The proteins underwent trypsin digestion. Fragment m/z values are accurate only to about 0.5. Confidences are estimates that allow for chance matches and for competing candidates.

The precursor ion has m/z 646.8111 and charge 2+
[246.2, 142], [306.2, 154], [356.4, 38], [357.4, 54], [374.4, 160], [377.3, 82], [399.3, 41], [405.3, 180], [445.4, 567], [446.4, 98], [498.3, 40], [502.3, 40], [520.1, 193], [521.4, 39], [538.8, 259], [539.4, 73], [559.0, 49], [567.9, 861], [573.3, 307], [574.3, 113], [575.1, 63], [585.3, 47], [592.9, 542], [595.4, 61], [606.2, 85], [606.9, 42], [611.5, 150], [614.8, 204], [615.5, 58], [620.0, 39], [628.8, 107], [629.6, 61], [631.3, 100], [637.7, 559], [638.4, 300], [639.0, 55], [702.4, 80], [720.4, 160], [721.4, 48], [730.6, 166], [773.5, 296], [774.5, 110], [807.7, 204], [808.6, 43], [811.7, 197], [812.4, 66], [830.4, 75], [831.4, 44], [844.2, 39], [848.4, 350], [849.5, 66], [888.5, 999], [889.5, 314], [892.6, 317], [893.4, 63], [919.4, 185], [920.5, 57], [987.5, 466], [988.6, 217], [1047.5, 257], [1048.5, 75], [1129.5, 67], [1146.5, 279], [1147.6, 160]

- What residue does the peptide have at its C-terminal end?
  That is lysine (K).

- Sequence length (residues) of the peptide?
  Number of residues: 12.

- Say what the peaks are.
  y2 at 246.2 | b3 at 306.2 | y3-H2O at 356.4 | y3 at 374.4 | a4 at 377.3 | b4 at 405.3 | y4 at 445.4 | y4 M+1 at 446.4 | b5-H2O at 502.3 | y10 2+ at 567.9 | y5 at 573.3 | y5 M+1 at 574.3 | y11 2+ at 611.5 | b6-H2O at 631.3 | precursor-H2O 2+ at 637.7 | b7-H2O at 702.4 | b7 at 720.4 | b7 M+1 at 721.4 | y7 at 773.5 | y7 M+1 at 774.5 | b8-H2O at 830.4 | b8 at 848.4 | b8 M+1 at 849.5 | y8 at 888.5 | y8 M+1 at 889.5 | b9 at 919.4 | b9 M+1 at 920.5 | y9 at 987.5 | y9 M+1 at 988.6 | b10 at 1047.5 | b10 M+1 at 1048.5 | b11-NH3 at 1129.5 | b11 at 1146.5 | b11 M+1 at 1147.6

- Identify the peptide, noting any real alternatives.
  1) ASM[Oxidation]VDEAQAQVK, 99%